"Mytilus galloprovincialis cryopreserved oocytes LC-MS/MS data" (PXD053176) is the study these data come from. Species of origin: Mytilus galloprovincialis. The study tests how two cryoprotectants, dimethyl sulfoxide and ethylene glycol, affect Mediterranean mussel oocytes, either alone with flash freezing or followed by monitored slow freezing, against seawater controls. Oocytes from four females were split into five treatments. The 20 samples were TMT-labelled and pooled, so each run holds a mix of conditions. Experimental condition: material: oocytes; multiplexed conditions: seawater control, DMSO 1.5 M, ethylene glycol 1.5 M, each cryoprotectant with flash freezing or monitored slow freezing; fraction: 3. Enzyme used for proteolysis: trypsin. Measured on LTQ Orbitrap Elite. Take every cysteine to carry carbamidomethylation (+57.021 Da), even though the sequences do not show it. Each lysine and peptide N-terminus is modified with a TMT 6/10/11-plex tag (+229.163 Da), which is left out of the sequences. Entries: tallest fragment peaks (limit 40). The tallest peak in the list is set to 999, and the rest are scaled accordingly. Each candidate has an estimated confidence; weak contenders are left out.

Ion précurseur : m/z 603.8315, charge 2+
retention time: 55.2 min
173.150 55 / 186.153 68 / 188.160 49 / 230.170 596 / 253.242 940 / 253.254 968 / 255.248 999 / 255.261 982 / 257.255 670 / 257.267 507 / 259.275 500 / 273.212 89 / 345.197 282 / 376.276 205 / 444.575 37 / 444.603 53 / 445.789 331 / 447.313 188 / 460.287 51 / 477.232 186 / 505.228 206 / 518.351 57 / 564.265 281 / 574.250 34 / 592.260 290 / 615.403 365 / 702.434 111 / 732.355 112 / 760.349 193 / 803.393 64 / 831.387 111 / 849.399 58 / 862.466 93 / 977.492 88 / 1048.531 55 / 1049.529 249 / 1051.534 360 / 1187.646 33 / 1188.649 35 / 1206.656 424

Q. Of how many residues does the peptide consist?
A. It contains 7 residues.

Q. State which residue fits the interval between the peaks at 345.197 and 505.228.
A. With a residue mass of 160.031, cysteine (C) with carbamidomethylation matches the gap of 160.031.

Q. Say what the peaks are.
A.
y1 +K	376.28
y2 +A	447.31
y3 +A	518.35
y4 +P	615.40
y5 +S	702.43
y6 +C	862.47
b1 +D	345.20
b2 +C	505.23
b3 +S	592.26
b5 +PA	760.35
b6 +A	831.39
b3-H2O	574.25
a2	477.23
a3	564.27
a5	732.36
a6	803.39
parent	1206.66
cleaved tag	230.17

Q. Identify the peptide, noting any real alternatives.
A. DCSPAAK (prob. 99%)